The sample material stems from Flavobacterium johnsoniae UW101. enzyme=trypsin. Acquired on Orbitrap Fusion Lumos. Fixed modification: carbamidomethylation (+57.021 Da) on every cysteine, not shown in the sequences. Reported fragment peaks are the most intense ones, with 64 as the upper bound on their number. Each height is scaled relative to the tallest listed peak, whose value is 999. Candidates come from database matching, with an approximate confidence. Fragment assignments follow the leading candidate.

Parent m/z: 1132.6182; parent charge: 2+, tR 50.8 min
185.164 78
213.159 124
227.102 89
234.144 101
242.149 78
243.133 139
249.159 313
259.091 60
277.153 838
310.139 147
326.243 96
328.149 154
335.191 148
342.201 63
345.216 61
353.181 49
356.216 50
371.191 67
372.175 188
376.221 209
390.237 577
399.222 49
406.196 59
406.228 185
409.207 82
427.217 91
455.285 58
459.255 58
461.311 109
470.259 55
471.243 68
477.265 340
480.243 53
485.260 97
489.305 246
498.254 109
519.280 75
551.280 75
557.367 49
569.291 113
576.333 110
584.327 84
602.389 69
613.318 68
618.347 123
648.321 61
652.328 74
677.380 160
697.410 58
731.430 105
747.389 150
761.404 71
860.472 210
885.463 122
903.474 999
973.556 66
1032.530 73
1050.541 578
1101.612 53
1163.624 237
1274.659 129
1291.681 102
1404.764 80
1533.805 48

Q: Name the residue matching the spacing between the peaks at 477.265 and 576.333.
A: The two peaks differ by 99.068; this matches valine (V), residue mass 99.068.

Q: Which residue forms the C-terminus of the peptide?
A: K = lysine.

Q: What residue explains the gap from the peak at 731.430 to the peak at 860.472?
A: Here the gap is 129.042, a match for glutamate (E) with its residue mass of 129.043.

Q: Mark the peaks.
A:
* 234.144 = y2 +SK
* 335.191 = y3 +T
* 406.228 = y4 +A
* 477.265 = y5 +A
* 576.333 = y6 +V
* 677.380 = y7 +T
* 903.474 = y9 +PE
* 1050.541 = y10 +F
* 1163.624 = y11 +L
* 1291.681 = y12 +Q
* 1404.764 = y13 +L
* 1533.805 = y14 +E
* 277.153 = b2 +IY
* 390.237 = b3 +L
* 489.305 = b4 +V
* 602.389 = b5 +L
* 731.430 = b6 +E
* 860.472 = b7 +E
* 973.556 = b8 +L
* 1101.612 = b9 +Q
* 459.255 = y5-H2O
* 885.463 = y9-H2O
* 1032.530 = y10-H2O
* 1274.659 = y12-NH3
* 249.159 = a2
* 461.311 = a4
* 185.164 = LV-CO internal
* 213.159 = LV internal
* 227.102 = PE internal
* 242.149 = LQ internal
* 243.133 = LE internal
* 259.091 = EE internal
* 310.139 = PET-H2O internal
* 326.243 = LVL internal
* 328.149 = PET internal
* 342.201 = VLE internal
* 353.181 = ELQ-H2O internal
* 371.191 = ELQ internal
* 372.175 = LEE internal
* 376.221 = YLV internal
* 427.217 = PETV internal
* 455.285 = LVLE internal
* 471.243 = VLEE internal
* 485.260 = LEEL internal
* 498.254 = PETVA internal
* 569.291 = PETVAA internal

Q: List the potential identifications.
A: IYLVLEELQLFPETVAATSK
Match confidence: 99%
Alternative assignments: none

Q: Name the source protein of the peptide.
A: Histidine--tRNA ligase (hisS, A5F9R5), residues 367 to 386.